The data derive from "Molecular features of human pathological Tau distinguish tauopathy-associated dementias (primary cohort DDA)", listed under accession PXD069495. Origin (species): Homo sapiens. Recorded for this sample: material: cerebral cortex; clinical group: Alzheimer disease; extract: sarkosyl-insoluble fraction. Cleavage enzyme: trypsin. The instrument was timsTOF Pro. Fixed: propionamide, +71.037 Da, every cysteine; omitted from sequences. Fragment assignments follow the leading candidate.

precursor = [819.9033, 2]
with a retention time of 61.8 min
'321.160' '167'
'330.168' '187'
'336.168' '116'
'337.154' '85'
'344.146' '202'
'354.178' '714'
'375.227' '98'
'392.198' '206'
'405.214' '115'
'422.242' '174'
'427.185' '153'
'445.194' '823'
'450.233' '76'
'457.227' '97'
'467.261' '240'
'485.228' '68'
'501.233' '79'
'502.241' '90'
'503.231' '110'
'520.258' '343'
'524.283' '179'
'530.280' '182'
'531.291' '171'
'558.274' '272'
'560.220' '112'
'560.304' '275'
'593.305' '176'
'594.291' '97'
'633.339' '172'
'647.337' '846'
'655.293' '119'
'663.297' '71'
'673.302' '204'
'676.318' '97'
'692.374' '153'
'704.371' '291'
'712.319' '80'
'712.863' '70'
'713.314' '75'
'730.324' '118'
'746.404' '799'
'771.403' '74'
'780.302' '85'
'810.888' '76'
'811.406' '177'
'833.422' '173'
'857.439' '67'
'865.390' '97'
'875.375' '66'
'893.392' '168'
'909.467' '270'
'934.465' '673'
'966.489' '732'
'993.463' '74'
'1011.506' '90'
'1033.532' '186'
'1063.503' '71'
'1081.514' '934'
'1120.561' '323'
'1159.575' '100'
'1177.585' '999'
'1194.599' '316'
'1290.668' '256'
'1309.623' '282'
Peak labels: 1177.585: y11-NH3, 1081.514: y10, 647.337: y6, 445.194: b4, 746.404: y7, 966.489: y9, 1194.599: y11, 1309.623: y12, 560.304: y5, 558.274: b5, 909.467: y8, 673.302: b6, 344.146: internal DLD, 330.168: b3, 530.280: a5, 893.392: b8, 427.185: b4-H2O, 655.293: b6-H2O, 730.324: b7, 375.227: y3, 457.227: internal DLDL, 865.390: a8, 712.319: b7-H2O, 810.888: precursor-H2O^2, 1063.503: y10-H2O, 875.375: b8-H2O
Call: TDLDLDGYVSGQEVK
Confidence: 99%
Modifications: none
Elemental formula: C70H111N17O28
Calculated mass: 1637.7784 Da
Matched intensity: 56%
From protein: Epidermal growth factor receptor substrate 15-like 1 (EPS15L1, Q9UBC2)
Residues: 286-300
Protein's organism: Homo sapiens